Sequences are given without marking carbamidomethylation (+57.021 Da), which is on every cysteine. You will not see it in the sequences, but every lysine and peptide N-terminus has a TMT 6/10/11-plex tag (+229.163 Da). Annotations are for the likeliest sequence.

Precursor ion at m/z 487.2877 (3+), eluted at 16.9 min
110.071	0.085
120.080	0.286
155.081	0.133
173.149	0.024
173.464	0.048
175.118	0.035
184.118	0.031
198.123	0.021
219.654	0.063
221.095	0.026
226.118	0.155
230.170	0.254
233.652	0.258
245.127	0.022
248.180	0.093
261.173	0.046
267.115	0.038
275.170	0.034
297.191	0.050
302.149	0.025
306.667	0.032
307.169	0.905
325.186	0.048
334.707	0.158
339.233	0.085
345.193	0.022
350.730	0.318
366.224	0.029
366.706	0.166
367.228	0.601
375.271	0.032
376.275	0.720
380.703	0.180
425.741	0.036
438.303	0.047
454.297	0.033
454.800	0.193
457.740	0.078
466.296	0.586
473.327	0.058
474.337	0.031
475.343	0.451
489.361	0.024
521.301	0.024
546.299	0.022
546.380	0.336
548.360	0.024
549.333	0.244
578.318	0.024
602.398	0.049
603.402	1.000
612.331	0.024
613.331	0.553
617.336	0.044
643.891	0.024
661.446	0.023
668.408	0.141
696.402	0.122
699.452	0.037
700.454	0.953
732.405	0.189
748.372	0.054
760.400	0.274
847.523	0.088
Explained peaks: 110.07 is imm(H), 120.08 is imm(F), 155.08 is int(PG), 184.12 is b1²⁺, 226.12 is int(PGA), 230.17 is whole tag, 233.65 is b2²⁺, 245.13 is int(FP), 302.15 is int(FPG), 307.17 is b3²⁺, 325.19 is int(PGAV), 339.23 is a1, 350.73 is y5²⁺, 367.23 is b1, 376.28 is y1, 380.70 is b4²⁺, 438.30 is a2, 457.74 is b6²⁺, 466.30 is b2, 475.34 is y2, 546.38 is y3, 549.33 is b3-CH4SO, 603.40 is y4, 613.33 is b3, 696.40 is b4-CH4SO, 700.45 is y5, 732.41 is a4, 760.40 is b4, 847.52 is y6
Suggested sequence: HVM(+15.99)FPGAVK
Est. probability: 0.99
Molecular formula: C62[13C]8H112N14[15N]2O15S | Cleavages seen: 8 of 8 | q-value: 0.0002 | Protein: 2-oxoisovalerate dehydrogenase subunit alpha (CTHT_0043530, G0S8V2) | Residues: 55-63 | Measured neutral mass: 1458.841 Da

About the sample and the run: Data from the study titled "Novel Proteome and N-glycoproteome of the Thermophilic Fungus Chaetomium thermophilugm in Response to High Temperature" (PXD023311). The sample material stems from Thermochaetoides thermophila. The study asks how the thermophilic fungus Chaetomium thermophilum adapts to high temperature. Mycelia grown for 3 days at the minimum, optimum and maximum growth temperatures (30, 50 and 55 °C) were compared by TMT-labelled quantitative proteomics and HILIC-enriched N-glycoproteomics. Sample conditions: strain: CGMCC 3.17990; material: mycelium; medium: CCM medium; time: 3 days growth; temperature: 30, 50 and 55 °C mixed in one TMT set; fraction: 9. The digesting enzyme was trypsin. The peptide ions were fragmented by HCD; the mass spectrometer was Q Exactive Plus.